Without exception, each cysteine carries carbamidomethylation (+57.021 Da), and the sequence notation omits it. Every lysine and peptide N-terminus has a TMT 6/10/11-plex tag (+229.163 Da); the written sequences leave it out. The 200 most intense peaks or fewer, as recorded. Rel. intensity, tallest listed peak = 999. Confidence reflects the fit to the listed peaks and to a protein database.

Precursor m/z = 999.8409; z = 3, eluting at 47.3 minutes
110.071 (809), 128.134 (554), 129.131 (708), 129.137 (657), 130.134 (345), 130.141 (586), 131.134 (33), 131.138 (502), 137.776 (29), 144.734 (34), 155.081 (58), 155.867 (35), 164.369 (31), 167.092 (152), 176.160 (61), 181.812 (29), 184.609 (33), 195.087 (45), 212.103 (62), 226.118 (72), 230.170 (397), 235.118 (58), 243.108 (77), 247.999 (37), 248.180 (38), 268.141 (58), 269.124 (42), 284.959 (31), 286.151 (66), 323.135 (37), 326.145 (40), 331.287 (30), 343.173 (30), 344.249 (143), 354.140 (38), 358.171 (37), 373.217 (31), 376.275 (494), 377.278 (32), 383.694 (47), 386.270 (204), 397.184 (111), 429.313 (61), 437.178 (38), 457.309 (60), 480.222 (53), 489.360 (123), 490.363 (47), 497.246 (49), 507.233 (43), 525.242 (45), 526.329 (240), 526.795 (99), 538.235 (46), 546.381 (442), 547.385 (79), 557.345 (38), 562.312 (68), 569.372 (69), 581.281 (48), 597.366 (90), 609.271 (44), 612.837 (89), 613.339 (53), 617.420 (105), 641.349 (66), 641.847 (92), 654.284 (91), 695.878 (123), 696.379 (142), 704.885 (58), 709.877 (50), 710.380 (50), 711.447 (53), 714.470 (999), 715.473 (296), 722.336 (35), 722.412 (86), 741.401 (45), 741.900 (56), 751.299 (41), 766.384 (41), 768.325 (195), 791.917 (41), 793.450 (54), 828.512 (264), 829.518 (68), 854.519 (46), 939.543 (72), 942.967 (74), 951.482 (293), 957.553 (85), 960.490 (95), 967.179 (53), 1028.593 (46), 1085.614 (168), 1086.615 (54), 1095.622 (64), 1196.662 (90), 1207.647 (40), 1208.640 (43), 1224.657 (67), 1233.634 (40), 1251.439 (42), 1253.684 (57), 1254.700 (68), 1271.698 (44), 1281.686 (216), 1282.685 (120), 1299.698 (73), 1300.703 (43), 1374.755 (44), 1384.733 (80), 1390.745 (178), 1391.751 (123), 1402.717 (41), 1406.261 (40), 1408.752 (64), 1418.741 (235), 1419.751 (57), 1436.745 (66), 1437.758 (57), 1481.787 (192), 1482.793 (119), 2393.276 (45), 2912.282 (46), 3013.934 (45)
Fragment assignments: 376.28 [y1 +K]; 489.36 [y2 +L]; 546.38 [y3 +G]; 617.42 [y4 +A]; 714.47 [y5 +P]; 828.51 [y6 +N]; 957.55 [y7 +E]; 1028.59 [y8 +A]; 1085.61 [y9 +G]; 1384.73 [y13]; 1481.79 [y14 +P]; 741.40 [y14^2+]; 386.27 [b1 +R]; 457.31 [b2 +A]; 766.38 [b5 +S[Phospho]AA]; 383.69 [b5^2+]; 939.54 [y7-H2O]; 526.33 [b3-H3PO4]; 597.37 [b4-H3PO4]; 526.80 [b11-H3PO4^2+]; 562.31 [b12-H3PO4^2+]; 1224.66 [b13-H3PO4]; 612.84 [b13-H3PO4^2+]; 1281.69 [b14-H3PO4]; 641.35 [b14-H3PO4^2+]; 1418.74 [b15-H3PO4]; 709.88 [b15-H3PO4^2+]; 429.31 [a2]; 967.18 [prec-H3PO4^3+]; 155.08 [int(PG)]; 167.09 [int(GH-CO)]; 195.09 [int(GH)]; 212.10 [int(NP)]; 226.12 [int(PAG)]; 235.12 [int(HP)]; 243.11 [int(GGQ)]; 269.12 [int(PGGG)]; 397.18 [int(PGGGQ)]; 110.07 [imm. H]; 230.17 [intact tag]; 128.13 [reporter ion]; 129.13 [reporter ion]; 129.14 [reporter ion]; 130.13 [reporter ion]; 130.14 [reporter ion]; 131.13 [reporter ion]; 131.14 [reporter ion]; 377.28 [y1 iso1]; 490.36 [y2 iso1]; 547.39 [y3 iso1]; 613.34 [b13-H3PO4^2+ iso1]; 641.85 [b14-H3PO4^2+ iso1]; 710.38 [b15-H3PO4^2+ iso1]; 715.47 [y5 iso1]; 741.90 [y14^2+ iso1]; 829.52 [y6 iso1]; 1086.62 [y9 iso1]; 1282.69 [b14-H3PO4 iso1]; 1419.75 [b15-H3PO4 iso1]; 1482.79 [y14 iso1]
Match: RAS[Phospho]AAAAAGGGATGHPGGGQGAENPAGLK
Conf.: near certain
Mods: phosphorylation on S3; Calculated monoisotopic mass: 2996.4983 Da; Mass error: +0.8 ppm; Share of listed intensity explained: 73%; Cleavages seen: 14 of 28; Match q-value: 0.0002; Measured neutral mass: 2996.501 Da; Residues the ladder does not order: S3-A5, A6-H15, G17-Q20

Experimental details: The sample under study is from Homo sapiens. The sample: material: biliary tract cancer cells; strain: KKU-100; time: 30 min; extract: Fe(III)-IMAC phosphopeptide enrichment. Enzyme: trypsin. Data acquired on Q Exactive.